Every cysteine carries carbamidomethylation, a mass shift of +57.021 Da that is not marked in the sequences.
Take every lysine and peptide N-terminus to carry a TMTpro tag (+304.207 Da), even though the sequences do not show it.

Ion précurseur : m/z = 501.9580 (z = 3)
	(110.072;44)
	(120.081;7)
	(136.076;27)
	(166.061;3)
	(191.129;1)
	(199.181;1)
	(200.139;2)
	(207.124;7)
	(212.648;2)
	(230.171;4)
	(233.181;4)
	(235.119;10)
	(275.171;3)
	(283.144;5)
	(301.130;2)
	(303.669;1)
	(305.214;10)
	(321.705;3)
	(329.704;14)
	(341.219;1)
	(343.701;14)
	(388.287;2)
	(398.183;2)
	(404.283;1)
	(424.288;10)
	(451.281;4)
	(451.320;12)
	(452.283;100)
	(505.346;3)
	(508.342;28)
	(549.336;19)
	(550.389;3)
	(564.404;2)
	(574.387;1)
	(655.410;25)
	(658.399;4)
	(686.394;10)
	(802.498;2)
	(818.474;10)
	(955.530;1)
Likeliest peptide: FPHYFGK
Assignment confidence: 99%
Molecular formula: C62[13C]14H108N12[15N]4O15
Explained intensity: 84%
Bond coverage: 6 of 6
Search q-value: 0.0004
Source protein: CWF19-like protein 2 (CWF19L2, Q2TBE0)
Taxon: Homo sapiens
Fragment matches: 452.283 is b1 | 110.072 is imm. H | 508.342 is y2 | 136.076 is imm. Y | 655.410 is y3 | 549.336 is b2 | 343.701 is b3^2 | 451.320 is y1 | 686.394 is b3 | 235.119 is internal PH | 424.288 is a1 | 305.214 is cleaved tag | 818.474 is y4 | 207.124 is internal PH-28 | 120.081 is imm. F | 658.399 is a3 | 301.130 is internal HY | 398.183 is internal PHY | 955.530 is y5

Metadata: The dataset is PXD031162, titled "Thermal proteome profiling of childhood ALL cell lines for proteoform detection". The sample comes from Homo sapiens. Thermal proteome profiling of 20 childhood B cell precursor acute lymphoblastic leukemia cell lines was used to detect functional proteoform groups from peptide melting curves and to link proteoform thermal stability to drug sensitivity. Each TMTpro 16-plex set combines eight heating temperatures (41–63 °C) of two cell lines and was deeply fractionated by HiRIEF before LC-MS/MS. Experimental condition: material: cells; health: childhood B cell precursor acute lymphoblastic leukemia; extract: soluble protein after heat treatment; fraction: 56. enzyme=trypsin. For these measurements the instrument was Q Exactive HF and fragmentation was done by HCD.